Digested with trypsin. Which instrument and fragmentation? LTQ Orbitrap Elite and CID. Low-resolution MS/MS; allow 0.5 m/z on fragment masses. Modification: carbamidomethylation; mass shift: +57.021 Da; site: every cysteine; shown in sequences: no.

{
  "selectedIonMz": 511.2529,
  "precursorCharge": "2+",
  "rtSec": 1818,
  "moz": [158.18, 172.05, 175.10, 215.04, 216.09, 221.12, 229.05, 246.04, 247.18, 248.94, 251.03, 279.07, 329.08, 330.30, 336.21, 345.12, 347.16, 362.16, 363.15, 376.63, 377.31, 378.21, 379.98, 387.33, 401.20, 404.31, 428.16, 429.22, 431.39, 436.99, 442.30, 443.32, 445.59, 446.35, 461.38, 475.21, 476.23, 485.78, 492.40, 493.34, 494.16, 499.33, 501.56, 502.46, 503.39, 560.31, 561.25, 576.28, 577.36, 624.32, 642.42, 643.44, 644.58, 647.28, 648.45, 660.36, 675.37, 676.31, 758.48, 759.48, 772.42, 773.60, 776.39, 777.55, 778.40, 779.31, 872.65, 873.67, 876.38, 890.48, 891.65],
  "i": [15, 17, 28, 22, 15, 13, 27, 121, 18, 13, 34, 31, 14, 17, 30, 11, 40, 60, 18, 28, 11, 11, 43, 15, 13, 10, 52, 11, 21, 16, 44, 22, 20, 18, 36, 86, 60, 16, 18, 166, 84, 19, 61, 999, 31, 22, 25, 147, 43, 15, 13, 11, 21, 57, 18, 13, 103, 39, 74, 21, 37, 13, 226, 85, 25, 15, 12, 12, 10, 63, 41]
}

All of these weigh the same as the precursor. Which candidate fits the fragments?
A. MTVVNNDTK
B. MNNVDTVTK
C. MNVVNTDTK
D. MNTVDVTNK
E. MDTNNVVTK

D - MNTVDVTNK. Ion types: b and y; matched: 4 for A, 6 for B, 6 for C, 12 for D and 8 for E.

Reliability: almost certain, 99%
Assigned peaks: b2-NH3 at 229.05, b2 at 246.04, b3 at 347.16, y3 at 362.16, y3 isotope at 363.15, b4-H2O at 428.16, y4 at 461.38, parent-H2O(2+) at 502.46, b5 at 561.25, y5 at 576.28, y5 isotope at 577.36, y6 at 675.37, y6 isotope at 676.31, y7-H2O at 758.48, y7 at 776.39, y7 isotope at 777.55, y8 at 890.48, y8 isotope at 891.65